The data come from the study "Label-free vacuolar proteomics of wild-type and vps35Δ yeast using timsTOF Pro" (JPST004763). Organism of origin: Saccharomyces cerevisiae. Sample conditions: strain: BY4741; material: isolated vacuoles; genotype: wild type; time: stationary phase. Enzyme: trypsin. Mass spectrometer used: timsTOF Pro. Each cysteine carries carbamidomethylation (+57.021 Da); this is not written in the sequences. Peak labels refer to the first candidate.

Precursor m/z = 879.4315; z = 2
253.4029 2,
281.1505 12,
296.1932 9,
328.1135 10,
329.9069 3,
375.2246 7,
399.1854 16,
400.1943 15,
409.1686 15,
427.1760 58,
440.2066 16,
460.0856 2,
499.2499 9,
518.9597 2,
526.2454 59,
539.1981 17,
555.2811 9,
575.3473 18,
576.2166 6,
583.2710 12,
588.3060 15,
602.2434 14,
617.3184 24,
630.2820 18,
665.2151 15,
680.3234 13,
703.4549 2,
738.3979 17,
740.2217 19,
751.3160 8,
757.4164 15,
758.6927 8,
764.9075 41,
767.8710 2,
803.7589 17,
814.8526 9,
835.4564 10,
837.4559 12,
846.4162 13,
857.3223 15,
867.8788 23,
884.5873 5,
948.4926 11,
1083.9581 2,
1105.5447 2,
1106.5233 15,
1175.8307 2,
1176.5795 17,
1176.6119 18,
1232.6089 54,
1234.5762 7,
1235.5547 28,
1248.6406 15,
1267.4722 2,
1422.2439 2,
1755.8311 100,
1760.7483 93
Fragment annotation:
328.1135 b3
375.2246 y3
399.1854 a4
409.1686 b4-H2O
427.1760 b4
526.2454 b5
575.3473 y5
583.2710 b6
588.3060 y10++
680.3234 b7
738.3979 y6
835.4564 y7
1232.6089 y11
Match: DDPVVGPDQPYSIVEK
Reliability: 0.99
Not ruled out: none found
Formula: C78H120N18O28
Calculated mass: 1756.8519 Da
Precursor error: -2.0 ppm
Bonds covered: 9 of 15
Protein match: Medium-chain fatty acid ethyl ester synthase/esterase 2 (EHT1, P38295)
Organism: Saccharomyces cerevisiae